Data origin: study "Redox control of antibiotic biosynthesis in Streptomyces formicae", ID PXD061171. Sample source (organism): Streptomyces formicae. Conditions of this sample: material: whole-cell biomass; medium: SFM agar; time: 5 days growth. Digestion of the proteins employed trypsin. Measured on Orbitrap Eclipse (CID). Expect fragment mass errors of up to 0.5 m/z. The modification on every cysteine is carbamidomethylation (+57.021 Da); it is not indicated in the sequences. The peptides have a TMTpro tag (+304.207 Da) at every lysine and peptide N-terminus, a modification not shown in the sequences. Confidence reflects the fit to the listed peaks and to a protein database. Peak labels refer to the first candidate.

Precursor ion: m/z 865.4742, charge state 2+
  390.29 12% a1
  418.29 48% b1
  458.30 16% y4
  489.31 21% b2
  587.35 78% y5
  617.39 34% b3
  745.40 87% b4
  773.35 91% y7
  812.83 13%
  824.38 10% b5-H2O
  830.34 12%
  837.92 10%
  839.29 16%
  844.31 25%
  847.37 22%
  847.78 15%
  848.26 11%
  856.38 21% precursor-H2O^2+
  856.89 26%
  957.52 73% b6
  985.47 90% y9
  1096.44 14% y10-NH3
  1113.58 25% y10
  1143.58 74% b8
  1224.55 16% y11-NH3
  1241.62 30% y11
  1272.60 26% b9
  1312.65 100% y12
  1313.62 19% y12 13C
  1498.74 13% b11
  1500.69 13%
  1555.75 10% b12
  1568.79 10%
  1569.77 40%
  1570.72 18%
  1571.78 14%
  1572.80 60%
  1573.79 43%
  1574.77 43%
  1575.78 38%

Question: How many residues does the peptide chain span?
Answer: A total of 13 residues.

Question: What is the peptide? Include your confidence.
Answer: LAQQPDADELLGR
Estimated probability: 99%

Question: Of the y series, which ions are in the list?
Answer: y4, y5, y7, y9, y10, y11 and y12.